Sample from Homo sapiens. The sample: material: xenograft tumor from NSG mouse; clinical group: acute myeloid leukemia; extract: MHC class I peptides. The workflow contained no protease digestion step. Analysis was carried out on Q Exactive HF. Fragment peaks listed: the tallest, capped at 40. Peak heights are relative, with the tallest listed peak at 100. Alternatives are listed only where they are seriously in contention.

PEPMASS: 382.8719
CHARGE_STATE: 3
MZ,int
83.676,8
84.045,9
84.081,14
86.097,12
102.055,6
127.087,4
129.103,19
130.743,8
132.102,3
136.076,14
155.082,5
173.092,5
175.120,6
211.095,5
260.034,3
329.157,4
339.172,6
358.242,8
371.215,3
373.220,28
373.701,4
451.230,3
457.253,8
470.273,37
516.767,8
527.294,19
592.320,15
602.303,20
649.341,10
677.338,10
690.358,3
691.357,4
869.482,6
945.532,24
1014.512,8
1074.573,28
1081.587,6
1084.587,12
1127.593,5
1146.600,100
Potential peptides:
1. GRDKYGPPTR [near certain]
PTMs: none
Mass error: -0.2 ppm
Intensity explained: 56%
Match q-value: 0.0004
Organism: Homo sapiens
Order taken from the database: G1-D3, P8-T9
Assignments:
precursor	1146.600
y4	470.273
y3	373.220
b5-H2O	602.303
y5	527.294
Y immonium	136.076
K-NH3 immonium	84.081
a6	649.341
b6	677.338
b4	457.253
y1	175.120
b6++	339.172
b3	329.157
y6	690.358